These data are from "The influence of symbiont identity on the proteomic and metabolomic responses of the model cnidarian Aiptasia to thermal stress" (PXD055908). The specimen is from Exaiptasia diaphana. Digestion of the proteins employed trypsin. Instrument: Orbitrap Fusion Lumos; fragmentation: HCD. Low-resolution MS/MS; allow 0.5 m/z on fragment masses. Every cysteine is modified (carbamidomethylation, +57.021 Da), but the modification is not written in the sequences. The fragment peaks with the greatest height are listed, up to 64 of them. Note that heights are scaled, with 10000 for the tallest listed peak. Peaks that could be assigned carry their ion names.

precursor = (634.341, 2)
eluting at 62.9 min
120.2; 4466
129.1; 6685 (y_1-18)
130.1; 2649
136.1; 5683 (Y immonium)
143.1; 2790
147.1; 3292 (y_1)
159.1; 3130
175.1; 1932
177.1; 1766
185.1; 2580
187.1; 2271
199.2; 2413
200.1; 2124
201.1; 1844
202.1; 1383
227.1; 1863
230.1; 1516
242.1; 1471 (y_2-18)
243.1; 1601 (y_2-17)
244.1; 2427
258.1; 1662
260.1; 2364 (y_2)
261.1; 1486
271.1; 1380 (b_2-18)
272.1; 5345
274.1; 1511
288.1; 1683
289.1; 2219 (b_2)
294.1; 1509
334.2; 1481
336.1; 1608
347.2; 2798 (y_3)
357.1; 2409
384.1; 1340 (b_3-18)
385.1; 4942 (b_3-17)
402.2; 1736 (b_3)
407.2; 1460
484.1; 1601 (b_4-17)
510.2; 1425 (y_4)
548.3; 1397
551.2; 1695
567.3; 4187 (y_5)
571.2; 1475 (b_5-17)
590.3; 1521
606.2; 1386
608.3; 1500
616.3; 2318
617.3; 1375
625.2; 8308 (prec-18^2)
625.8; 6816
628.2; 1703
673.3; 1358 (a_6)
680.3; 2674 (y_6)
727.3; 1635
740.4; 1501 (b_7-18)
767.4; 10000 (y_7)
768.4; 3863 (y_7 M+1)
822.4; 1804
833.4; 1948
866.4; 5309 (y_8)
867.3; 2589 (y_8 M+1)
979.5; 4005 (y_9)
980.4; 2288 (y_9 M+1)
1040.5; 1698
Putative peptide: QCLVSLGYSLK
Est. probability: 99%
Molecular formula: C56H94N14O17S
Calculated monoisotopic mass: 1266.6642 Da
Source protein: Uncharacterized protein (A0A913WUE9)
Order not shown by the fragments: Q1-C2